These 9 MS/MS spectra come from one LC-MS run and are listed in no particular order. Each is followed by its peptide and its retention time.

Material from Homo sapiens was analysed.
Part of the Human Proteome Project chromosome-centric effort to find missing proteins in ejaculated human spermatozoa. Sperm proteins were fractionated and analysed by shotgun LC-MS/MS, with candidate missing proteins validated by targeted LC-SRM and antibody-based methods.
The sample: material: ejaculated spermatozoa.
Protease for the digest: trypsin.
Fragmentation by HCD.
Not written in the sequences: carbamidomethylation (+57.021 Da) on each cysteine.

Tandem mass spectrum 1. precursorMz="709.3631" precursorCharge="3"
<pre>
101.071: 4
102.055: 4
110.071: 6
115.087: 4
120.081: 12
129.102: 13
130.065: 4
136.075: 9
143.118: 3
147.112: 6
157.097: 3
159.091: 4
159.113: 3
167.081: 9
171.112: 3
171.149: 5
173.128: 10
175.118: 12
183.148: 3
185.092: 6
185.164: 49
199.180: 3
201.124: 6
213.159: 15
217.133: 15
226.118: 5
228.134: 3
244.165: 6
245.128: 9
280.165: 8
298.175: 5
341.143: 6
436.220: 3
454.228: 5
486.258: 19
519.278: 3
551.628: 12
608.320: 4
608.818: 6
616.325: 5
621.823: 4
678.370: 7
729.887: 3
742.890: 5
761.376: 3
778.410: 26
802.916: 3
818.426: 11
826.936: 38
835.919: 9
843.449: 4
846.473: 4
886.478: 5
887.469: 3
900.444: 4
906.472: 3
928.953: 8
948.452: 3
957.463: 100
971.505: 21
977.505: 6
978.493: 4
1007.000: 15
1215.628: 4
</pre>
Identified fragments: 175.118 -> y1, 843.449 -> y7, 621.823 -> y10^2, 678.370 -> y11^2, 742.890 -> y12^2, 778.410 -> y13^2, 835.919 -> y14^2, 900.444 -> y15^2, 928.953 -> y16^2, 957.463 -> y17^2, 1007.000 -> y18^2, 213.159 -> b2, 948.452 -> y17-H2O^2, 185.164 -> a2, 129.102 -> int VG-CO, 143.118 -> int LG-CO, 157.097 -> int VG, 171.112 -> int LG, 173.128 -> int SL-CO, 201.124 -> int SL, 101.071 -> Imm-Q, 102.055 -> Imm-E, 159.091 -> Imm-W
Potential peptides:
1. IVGGEDAELGRWPWQGSLR (prob. 0.99)
Recorded at 64.4 min

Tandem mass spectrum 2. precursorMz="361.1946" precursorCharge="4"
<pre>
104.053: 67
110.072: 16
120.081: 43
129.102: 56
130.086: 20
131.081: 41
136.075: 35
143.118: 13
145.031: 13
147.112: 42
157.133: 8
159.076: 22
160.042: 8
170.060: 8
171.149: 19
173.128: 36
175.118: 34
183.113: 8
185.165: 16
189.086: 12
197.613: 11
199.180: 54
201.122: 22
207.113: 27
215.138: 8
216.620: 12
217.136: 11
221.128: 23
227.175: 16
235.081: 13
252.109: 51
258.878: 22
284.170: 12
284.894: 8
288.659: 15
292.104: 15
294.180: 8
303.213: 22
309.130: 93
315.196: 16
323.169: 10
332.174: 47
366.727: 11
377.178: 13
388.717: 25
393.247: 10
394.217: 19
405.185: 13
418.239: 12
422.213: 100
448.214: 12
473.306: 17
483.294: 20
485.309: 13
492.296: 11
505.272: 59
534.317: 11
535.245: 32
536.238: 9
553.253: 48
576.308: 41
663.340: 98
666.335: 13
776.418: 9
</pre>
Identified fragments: 147.112 -> y1, 303.213 -> y2, 418.239 -> y3, 505.272 -> y4, 576.308 -> y5, 288.659 -> y5^2, 663.340 -> y6, 332.174 -> y6^2, 776.418 -> y7, 388.717 -> y7^2, 252.109 -> b2, 309.130 -> b3, 422.213 -> b4, 553.253 -> b5, 666.335 -> b6, 129.102 -> y1-H2O, 130.086 -> y1-NH3, 323.169 -> y6-H2O^2, 235.081 -> b2-NH3, 292.104 -> b3-NH3, 405.185 -> b4-NH3, 535.245 -> b5-H2O, 394.217 -> a4, 131.081 -> int SA-CO, 159.076 -> int SA, 173.128 -> int LS-CO, 183.113 -> int LS-H2O, 199.180 -> int LL-CO, 201.122 -> int LS, 227.175 -> int LL, 104.053 -> Imm-M, 110.072 -> Imm-H
Potential peptides:
1. NHGIMLLSASDRK (prob. 0.99)
Recorded at 32.1 min

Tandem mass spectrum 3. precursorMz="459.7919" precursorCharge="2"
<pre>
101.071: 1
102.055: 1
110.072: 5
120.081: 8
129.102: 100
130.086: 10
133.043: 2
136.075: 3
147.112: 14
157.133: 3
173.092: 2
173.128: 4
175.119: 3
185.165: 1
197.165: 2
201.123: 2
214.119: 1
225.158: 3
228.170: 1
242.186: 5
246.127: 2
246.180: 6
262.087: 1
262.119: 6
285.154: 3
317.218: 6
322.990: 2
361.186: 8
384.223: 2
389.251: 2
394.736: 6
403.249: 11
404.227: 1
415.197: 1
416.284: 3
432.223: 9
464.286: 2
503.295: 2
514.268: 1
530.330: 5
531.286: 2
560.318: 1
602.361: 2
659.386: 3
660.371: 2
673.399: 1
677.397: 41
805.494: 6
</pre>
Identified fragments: 147.112 -> y1, 246.180 -> y2, 317.218 -> y3, 416.284 -> y4, 530.330 -> y5, 677.397 -> y6, 805.494 -> y7, 403.249 -> y7^2, 242.186 -> b2, 389.251 -> b3, 503.295 -> b4, 602.361 -> b5, 673.399 -> b6, 129.102 -> y1-H2O, 130.086 -> y1-NH3, 228.170 -> y2-H2O, 660.371 -> y6-NH3, 394.736 -> y7-NH3^2, 225.158 -> b2-NH3, 214.119 -> int NV, 262.119 -> int FN, 285.154 -> int NVA, 361.186 -> int FNV, 384.223 -> int NVAV, 432.223 -> int FNVA, 120.081 -> Imm-F
Potential peptides:
1. LKFNVAVK (prob. 0.99)
Recorded at 35.9 min

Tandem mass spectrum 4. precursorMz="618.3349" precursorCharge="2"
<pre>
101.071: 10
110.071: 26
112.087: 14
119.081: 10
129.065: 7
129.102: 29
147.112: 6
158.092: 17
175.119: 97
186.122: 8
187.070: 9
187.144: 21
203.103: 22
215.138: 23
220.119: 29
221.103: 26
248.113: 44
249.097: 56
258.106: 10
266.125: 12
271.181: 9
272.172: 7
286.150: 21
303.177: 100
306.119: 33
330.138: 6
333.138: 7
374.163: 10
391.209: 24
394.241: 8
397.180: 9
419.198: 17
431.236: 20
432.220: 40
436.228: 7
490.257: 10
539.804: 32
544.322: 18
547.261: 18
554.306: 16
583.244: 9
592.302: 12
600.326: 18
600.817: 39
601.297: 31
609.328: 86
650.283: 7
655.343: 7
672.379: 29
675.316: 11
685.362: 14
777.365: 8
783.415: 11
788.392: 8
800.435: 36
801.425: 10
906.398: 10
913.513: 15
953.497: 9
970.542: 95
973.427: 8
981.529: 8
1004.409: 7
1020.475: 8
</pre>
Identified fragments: 175.119 -> y1, 303.177 -> y2, 431.236 -> y3, 544.322 -> y4, 672.379 -> y5, 800.435 -> y6, 913.513 -> y7, 970.542 -> y8, 554.306 -> y9^2, 266.125 -> b2, 436.228 -> b4, 158.092 -> y1-NH3, 286.150 -> y2-NH3, 783.415 -> y6-NH3, 248.113 -> b2-H2O, 249.097 -> b2-NH3, 306.119 -> b3-NH3, 419.198 -> b4-NH3, 547.261 -> b5-NH3, 675.316 -> b6-NH3, 101.071 -> a1, 609.328 -> p-H2O^2, 110.071 -> Imm-H, 112.087 -> Imm-R-NH3
Potential peptides:
1. QHGLQQLQQR (prob. 0.99)
Recorded at 13.3 min

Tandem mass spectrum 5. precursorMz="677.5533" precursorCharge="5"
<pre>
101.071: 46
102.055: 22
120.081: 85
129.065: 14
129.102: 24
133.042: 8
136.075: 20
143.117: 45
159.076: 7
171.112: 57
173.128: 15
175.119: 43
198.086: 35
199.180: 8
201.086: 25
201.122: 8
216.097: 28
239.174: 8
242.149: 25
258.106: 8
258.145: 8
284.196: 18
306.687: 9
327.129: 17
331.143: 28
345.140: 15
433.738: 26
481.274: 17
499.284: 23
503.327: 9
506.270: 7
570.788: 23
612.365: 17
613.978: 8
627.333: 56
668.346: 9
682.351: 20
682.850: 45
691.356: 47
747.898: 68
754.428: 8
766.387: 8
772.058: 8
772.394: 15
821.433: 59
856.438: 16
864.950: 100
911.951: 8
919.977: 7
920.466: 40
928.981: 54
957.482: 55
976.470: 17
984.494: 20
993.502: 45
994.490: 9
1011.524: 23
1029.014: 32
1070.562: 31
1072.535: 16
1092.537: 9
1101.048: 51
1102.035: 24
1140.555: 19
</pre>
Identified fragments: 175.119 -> y1, 503.327 -> y4, 754.428 -> y6, 1011.524 -> y8, 506.270 -> y8^2, 1140.555 -> y9, 570.788 -> y9^2, 627.333 -> y10^2, 691.356 -> y11^2, 747.898 -> y12^2, 821.433 -> y13^2, 864.950 -> y14^2, 928.981 -> y15^2, 993.502 -> y16^2, 1029.014 -> y17^2, 1072.535 -> y18^2, 1101.048 -> y19^2, 772.058 -> y20^3, 171.112 -> b2, 284.196 -> b3, 499.284 -> b5, 612.365 -> b6, 957.482 -> b9, 1070.562 -> b10, 994.490 -> y8-NH3, 682.351 -> y11-H2O^2, 682.850 -> y11-NH3^2, 856.438 -> y14-NH3^2, 919.977 -> y15-H2O^2, 920.466 -> y15-NH3^2, 984.494 -> y16-H2O^2, 1092.537 -> y19-NH3^2, 481.274 -> b5-H2O, 143.117 -> a2, 159.076 -> int SA, 173.128 -> int LS-CO, 198.086 -> int SQ-H2O, 201.086 -> int AE, 201.122 -> int LS, 216.097 -> int SQ, 242.149 -> int QL, 258.106 -> int EQ, 258.145 -> int LGS, 327.129 -> int EQS-H2O, 331.143 -> int CGL, 345.140 -> int EQS, 101.071 -> Imm-Q, 102.055 -> Imm-E, 120.081 -> Imm-F, 133.042 -> Imm-C(cam), 772.394 -> y20^3 isotope
Potential peptides:
1. VALSQLQCGLLGSAEQSFLQLEQENHSLKR (prob. 0.99)
Recorded at 74.1 min

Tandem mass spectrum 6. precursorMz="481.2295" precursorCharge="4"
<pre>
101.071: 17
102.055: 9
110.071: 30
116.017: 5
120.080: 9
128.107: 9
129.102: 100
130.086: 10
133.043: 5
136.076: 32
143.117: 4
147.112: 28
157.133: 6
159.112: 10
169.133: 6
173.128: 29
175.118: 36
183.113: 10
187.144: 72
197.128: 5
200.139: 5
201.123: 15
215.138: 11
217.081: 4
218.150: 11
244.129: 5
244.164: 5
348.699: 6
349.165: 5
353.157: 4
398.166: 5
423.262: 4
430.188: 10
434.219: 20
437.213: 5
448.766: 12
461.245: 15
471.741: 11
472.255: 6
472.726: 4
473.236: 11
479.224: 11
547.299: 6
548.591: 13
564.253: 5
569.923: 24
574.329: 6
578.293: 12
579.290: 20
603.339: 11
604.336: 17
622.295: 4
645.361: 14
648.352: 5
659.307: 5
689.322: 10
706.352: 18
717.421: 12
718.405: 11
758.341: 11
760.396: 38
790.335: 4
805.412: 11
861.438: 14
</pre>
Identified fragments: 147.112 -> y1, 218.150 -> y2, 479.224 -> y4, 578.293 -> y5, 706.352 -> y6, 805.412 -> y7, 471.741 -> y8^2, 579.290 -> y11^2, 659.307 -> y12^2, 790.335 -> y14^2, 569.923 -> y15^3, 215.138 -> b2, 129.102 -> y1-H2O, 130.086 -> y1-NH3, 200.139 -> y2-H2O, 201.123 -> y2-NH3, 689.322 -> y6-NH3, 197.128 -> b2-H2O, 472.255 -> b4-H2O, 473.236 -> b4-NH3, 187.144 -> a2, 353.157 -> int SGAH, 101.071 -> Imm-Q, 110.071 -> Imm-H, 133.043 -> Imm-C(cam)
Potential peptides:
1. TLKM[Oxidation]DCSGAHVQVTCAK (prob. 0.99)
Recorded at 15.8 min

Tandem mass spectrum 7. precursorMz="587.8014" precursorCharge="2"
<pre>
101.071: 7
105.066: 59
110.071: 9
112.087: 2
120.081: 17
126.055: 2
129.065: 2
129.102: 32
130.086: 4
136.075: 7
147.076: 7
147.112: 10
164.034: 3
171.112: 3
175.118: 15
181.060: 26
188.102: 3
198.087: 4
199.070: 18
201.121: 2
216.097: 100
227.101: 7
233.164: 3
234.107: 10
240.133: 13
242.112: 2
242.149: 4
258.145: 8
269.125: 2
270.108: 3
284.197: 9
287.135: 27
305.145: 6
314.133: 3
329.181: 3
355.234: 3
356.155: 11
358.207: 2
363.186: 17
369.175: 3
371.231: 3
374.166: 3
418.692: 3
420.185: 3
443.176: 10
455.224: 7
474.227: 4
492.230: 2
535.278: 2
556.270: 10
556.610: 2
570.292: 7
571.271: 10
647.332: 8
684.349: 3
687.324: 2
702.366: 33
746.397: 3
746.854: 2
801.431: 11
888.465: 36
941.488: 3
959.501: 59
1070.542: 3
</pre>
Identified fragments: 147.112 -> y1, 363.186 -> y3, 492.230 -> y4, 702.366 -> y6, 801.431 -> y7, 888.465 -> y8, 959.501 -> y9, 216.097 -> b2, 287.135 -> b3, 374.166 -> b4, 129.102 -> y1-H2O, 130.086 -> y1-NH3, 258.145 -> y2-H2O, 571.271 -> y5-H2O, 684.349 -> y6-H2O, 941.488 -> y9-H2O, 1070.542 -> y10-NH3, 535.278 -> y10-H2O^2, 198.087 -> b2-H2O, 199.070 -> b2-NH3, 269.125 -> b3-H2O, 270.108 -> b3-NH3, 356.155 -> b4-H2O, 455.224 -> b5-H2O, 188.102 -> a2, 227.101 -> int PE, 314.133 -> int PES, 371.231 -> int ASVI, 443.176 -> int PESE, 101.071 -> Imm-Q
Potential peptides:
1. SQASVIPESEK (prob. 0.99)
Recorded at 21.2 min

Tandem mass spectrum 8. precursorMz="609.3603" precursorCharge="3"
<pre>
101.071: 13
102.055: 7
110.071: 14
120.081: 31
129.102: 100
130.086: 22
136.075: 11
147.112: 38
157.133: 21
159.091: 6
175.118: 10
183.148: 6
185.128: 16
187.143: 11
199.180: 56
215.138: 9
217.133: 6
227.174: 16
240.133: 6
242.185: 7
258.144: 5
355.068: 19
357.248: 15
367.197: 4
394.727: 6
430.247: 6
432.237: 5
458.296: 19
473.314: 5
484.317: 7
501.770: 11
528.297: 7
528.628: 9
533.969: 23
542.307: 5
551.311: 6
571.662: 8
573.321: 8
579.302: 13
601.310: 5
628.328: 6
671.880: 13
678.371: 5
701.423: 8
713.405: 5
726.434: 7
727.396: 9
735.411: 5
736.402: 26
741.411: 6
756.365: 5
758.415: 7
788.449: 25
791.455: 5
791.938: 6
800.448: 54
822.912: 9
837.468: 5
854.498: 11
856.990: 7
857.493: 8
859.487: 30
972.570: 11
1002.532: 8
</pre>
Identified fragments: 147.112 -> y1, 357.248 -> y3, 458.296 -> y4, 573.321 -> y5, 701.423 -> y6, 788.449 -> y7, 394.727 -> y7^2, 859.487 -> y8, 430.247 -> y8^2, 972.570 -> y9, 671.880 -> y12^2, 736.402 -> y13^2, 800.448 -> y14^2, 533.969 -> y14^3, 856.990 -> y15^2, 571.662 -> y15^3, 227.174 -> b2, 726.434 -> b6, 854.498 -> b7, 735.411 -> b13^2, 129.102 -> y1-H2O, 130.086 -> y1-NH3, 242.185 -> y2-H2O, 542.307 -> y10-NH3^2, 727.396 -> y13-H2O^2, 791.938 -> y14-NH3^2, 837.468 -> b7-NH3, 199.180 -> a2, 157.133 -> int LA-CO, 185.128 -> int LA, 240.133 -> int KE-H2O, 258.144 -> int KE, 101.071 -> Imm-Q, 102.055 -> Imm-E, 857.493 -> y15^2 isotope
Potential peptides:
1. LLKELEQLASKDTPIK (prob. 0.99)
Recorded at 61.1 min

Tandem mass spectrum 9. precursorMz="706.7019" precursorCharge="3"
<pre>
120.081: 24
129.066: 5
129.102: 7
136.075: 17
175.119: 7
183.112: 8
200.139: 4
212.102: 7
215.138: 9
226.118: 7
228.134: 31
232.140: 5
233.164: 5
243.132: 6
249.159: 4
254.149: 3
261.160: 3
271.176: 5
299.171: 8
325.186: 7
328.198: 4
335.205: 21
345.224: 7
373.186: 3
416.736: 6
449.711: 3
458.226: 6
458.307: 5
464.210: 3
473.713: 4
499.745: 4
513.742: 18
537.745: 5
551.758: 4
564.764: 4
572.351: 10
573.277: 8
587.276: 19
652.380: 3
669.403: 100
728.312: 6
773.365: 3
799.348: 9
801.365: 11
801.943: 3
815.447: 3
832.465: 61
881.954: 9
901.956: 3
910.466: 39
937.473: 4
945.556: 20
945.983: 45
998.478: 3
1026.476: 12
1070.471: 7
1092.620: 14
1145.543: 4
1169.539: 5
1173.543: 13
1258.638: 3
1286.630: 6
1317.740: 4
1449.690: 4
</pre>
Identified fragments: 175.119 -> y1, 232.140 -> y2, 345.224 -> y3, 458.307 -> y4, 572.351 -> y5, 669.403 -> y6, 335.205 -> y6^2, 832.465 -> y7, 416.736 -> y7^2, 945.556 -> y8, 1092.620 -> y9, 1317.740 -> y11, 801.943 -> y13^2, 881.954 -> y14^2, 910.466 -> y15^2, 945.983 -> y16^2, 129.066 -> b2, 228.134 -> b3, 299.171 -> b4, 801.365 -> b8, 449.711 -> b9^2, 1026.476 -> b10, 513.742 -> b10^2, 1173.543 -> b11, 587.276 -> b11^2, 1286.630 -> b12, 1449.690 -> b13, 328.198 -> y3-NH3, 652.380 -> y6-NH3, 815.447 -> y7-NH3, 901.956 -> y15-NH3^2, 937.473 -> y16-NH3^2, 200.139 -> a3, 271.176 -> a4, 773.365 -> a8, 998.478 -> a10, 1145.543 -> a11, 1258.638 -> a12, 212.102 -> int PN, 226.118 -> int PQ, 233.164 -> int FI-CO, 261.160 -> int FI, 325.186 -> int PNI, 373.186 -> int PQF, 120.081 -> Imm-F, 136.075 -> Imm-Y
Potential peptides:
1. AGVAGCREPQFIYPNIIGR (prob. 0.99)
Recorded at 61.5 min